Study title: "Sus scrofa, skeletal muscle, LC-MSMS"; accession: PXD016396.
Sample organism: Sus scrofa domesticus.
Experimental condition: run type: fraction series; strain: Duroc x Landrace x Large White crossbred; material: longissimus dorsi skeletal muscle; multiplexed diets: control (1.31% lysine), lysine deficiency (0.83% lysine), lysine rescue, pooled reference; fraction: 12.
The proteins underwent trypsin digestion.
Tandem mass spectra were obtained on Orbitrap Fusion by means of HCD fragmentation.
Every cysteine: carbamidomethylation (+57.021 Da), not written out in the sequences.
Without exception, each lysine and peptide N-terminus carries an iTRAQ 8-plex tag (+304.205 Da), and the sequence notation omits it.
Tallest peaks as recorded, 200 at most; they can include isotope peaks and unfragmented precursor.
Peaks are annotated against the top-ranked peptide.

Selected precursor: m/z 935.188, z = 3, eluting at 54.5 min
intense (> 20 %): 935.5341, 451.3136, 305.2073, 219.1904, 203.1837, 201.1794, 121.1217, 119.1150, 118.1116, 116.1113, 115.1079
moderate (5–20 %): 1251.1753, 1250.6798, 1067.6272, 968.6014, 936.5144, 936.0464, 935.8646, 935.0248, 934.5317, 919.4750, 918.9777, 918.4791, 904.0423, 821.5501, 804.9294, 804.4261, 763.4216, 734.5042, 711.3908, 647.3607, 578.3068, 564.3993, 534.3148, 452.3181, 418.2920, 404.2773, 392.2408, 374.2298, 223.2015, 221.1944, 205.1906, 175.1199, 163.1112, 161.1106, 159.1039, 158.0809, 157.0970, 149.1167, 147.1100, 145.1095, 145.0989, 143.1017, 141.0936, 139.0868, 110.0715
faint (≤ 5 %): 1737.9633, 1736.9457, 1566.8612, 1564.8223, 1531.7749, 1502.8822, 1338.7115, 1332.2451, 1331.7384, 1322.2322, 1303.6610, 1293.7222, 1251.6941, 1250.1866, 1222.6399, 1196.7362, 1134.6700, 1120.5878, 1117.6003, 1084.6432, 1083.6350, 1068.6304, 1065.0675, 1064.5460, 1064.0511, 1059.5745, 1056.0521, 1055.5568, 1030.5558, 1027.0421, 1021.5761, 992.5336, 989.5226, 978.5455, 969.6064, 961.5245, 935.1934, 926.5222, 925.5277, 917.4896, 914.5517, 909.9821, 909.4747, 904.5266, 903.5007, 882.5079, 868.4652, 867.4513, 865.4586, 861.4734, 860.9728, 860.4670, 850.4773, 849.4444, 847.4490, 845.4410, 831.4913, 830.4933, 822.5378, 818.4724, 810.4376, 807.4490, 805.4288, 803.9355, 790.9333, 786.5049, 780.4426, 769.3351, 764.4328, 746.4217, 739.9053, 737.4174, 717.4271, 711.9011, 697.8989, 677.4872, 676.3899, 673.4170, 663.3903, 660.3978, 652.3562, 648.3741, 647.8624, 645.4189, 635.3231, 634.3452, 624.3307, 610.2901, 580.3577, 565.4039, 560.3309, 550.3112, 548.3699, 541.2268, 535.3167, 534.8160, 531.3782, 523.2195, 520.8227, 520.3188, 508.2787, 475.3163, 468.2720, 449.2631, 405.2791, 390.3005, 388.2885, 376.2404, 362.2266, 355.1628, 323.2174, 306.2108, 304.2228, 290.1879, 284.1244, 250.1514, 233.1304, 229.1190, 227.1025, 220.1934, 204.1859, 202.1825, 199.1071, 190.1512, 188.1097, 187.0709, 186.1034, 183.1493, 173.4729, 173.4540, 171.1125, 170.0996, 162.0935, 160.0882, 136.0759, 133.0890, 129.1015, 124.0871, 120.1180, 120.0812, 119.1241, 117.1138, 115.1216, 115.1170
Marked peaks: 115.1079 = tag reporter | 115.1170 = tag reporter | 115.1216 = tag reporter | 116.1113 = tag reporter | 117.1138 = tag reporter | 118.1116 = tag reporter | 119.1150 = tag reporter | 120.1180 = tag reporter | 121.1217 = tag reporter | 284.1244 = internal-PEG | 392.2408 = b1 | 449.2631 = b2 | 451.3136 = y1 | 452.3181 = y1 13C | 534.3148 = b5++ | 534.8160 = b5++ 13C | 535.3167 = b5++ 13C2 | 541.2268 = internal-PEGAGE | 550.3112 = a3 | 564.3993 = y2 | 565.4039 = y2 13C | 578.3068 = b3 | 635.3231 = b4 | 647.3607 = b7++ | 647.8624 = b7++ 13C | 663.3903 = y9++ | 676.3899 = internal-GEGK | 677.4872 = y3 | 711.3908 = b9++ | 734.5042 = y4 | 739.9053 = b10++ | 804.4261 = b11++ | 804.9294 = b11++ 13C | 805.4288 = b11++ 13C2 | 860.4670 = y14-NH3++ | 860.9728 = y14-NH3++ 13C | 861.4734 = y14-NH3++ 13C2 | 909.4747 = b13-H2O++ | 909.9821 = b13-H2O++ 13C | 918.4791 = b13++ | 918.9777 = b13++ 13C | 919.4750 = b13++ 13C2 | 935.1934 = precursor+++ | 968.6014 = y6 | 969.6064 = y6 13C | 1064.0511 = b16++ | 1064.5460 = b16++ 13C | 1067.6272 = b5 | 1068.6304 = b5 13C | 1083.6350 = y7 | 1084.6432 = y7 13C | 1120.5878 = b17++ | 1293.7222 = b7 | 1736.9457 = y14 | 1737.9633 = y14 13C
Possible peptides:
#1 SGEGKPEGAGELDFSGLLK (99%)
Theoretical neutral mass: 2802.5532 Da
Order taken from the database: P6-E7, G8-A9, F14-S15